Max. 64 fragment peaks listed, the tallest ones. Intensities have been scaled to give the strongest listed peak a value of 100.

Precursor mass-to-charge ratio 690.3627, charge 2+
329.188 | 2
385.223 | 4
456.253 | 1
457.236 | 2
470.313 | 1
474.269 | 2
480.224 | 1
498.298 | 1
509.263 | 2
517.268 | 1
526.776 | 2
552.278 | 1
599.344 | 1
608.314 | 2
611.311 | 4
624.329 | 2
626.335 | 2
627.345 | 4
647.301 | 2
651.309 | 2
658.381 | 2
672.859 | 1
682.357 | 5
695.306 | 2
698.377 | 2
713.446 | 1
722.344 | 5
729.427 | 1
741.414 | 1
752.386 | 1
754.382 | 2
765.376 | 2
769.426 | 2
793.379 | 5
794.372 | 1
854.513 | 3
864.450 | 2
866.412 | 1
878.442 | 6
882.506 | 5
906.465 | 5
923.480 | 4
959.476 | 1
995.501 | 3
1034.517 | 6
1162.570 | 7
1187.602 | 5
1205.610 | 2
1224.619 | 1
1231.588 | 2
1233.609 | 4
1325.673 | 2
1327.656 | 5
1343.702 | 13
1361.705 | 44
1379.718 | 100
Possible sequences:
#1 RVELEAALQQAK, carrying an aluminium ion in place of three protons (+23.958 Da) at an undetermined site (highly likely)
Protein match: Keratin, type II cytoskeletal 4 (KRT4, P19013)
Peak annotations: precursor at 1379.718, b10 at 1162.570, b9 at 1034.517, b6 at 722.344, b8 at 906.465, b7 at 793.379, b11 at 1233.609, b3 at 385.223, y9 at 995.501, y3-NH3 at 329.188, y4-NH3 at 457.236, b5 at 651.309, y6 at 658.381, y11-H2O at 1205.610, b11-H2O++ at 608.314, y4 at 474.269, b4 at 498.298, y7 at 729.427

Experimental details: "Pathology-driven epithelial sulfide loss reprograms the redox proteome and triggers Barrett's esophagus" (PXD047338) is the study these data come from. Biological source: Homo sapiens. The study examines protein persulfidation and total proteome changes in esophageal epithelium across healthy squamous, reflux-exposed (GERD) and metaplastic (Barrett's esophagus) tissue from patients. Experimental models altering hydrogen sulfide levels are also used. Sample details: material: esophageal biopsy. Digestion enzyme: trypsin. MS instrument: timsTOF Pro 2.